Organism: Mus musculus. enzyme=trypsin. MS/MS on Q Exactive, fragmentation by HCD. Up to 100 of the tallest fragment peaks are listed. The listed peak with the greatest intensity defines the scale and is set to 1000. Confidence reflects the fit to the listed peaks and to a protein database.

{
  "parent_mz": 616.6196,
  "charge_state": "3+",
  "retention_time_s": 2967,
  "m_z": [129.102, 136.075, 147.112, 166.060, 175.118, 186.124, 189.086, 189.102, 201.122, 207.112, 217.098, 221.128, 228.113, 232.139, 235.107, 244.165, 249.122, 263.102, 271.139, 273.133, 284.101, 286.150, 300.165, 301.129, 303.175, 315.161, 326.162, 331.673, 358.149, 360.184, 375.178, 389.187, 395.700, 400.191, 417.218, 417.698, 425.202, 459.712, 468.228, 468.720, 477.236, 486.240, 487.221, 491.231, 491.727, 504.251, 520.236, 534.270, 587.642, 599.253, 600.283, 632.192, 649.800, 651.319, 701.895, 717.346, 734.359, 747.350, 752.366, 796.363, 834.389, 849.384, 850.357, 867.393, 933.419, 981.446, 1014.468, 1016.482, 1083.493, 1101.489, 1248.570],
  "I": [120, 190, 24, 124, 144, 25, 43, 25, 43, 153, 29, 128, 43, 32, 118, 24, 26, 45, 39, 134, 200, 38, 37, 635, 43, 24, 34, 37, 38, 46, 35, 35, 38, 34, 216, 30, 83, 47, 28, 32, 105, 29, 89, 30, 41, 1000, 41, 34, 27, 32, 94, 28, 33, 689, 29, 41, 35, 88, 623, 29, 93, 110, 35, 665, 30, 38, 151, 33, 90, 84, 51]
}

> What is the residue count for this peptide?
A total of 14 residues.

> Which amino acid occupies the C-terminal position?
Arginine [R].

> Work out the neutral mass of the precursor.
Computed: 1846.837 Da. Method: (m/z − 1.00728) × 3.

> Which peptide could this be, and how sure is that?
1. YHGK(gg)FSFDTFSNQR 99%

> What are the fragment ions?
  136.08 Imm-Y
  175.12 y1
  207.11 internal FS-CO
  217.10 internal FS-H2O
  221.13 internal TF-CO
  235.11 internal FS
  249.12 internal TF
  263.10 internal FD
  273.13 a2
  286.15 y2-NH3
  300.17 internal GK(gg)
  301.13 b2
  303.18 y2
  326.16 y5²⁺
  358.15 b3
  400.19 y3-NH3
  417.22 y3
  417.70 b6²⁺
  425.20 y7-H2O²⁺
  486.24 y4-H2O
  487.22 y4-NH3
  491.23 b7²⁺
  504.25 y4
  600.28 b4
  651.32 y5
  734.36 y6-H2O
  747.35 b5
  752.37 y6
  834.39 b6
  849.38 y7-H2O
  850.36 y7-NH3
  867.39 y7
  981.45 b7
  1014.47 y8
  1083.49 y9-H2O
  1101.49 y9
  1248.57 y10

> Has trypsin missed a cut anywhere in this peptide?
It has none.